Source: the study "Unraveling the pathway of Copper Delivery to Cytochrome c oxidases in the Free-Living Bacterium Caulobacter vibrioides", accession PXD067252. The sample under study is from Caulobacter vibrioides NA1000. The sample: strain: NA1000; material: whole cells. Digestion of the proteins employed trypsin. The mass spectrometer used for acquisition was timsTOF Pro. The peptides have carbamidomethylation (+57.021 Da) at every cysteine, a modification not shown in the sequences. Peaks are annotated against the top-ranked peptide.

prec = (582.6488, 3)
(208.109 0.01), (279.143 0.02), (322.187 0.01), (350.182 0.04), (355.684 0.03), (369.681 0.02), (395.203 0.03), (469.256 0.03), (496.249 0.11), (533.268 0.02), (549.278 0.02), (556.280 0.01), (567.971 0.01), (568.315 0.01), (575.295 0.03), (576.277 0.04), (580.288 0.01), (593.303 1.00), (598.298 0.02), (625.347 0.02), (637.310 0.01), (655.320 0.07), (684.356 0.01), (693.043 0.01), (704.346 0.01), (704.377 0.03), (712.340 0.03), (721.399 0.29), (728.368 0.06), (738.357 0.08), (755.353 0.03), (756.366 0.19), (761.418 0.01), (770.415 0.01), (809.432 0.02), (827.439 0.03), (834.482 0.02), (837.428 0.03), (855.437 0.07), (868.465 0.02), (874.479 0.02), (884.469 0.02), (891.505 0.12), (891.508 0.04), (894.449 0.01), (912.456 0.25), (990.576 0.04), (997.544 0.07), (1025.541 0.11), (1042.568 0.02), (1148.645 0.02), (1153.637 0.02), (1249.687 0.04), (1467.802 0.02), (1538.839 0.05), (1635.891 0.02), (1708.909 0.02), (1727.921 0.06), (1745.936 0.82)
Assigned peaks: no assignments
Match: unidentified
Observed mass: 1744.925 Da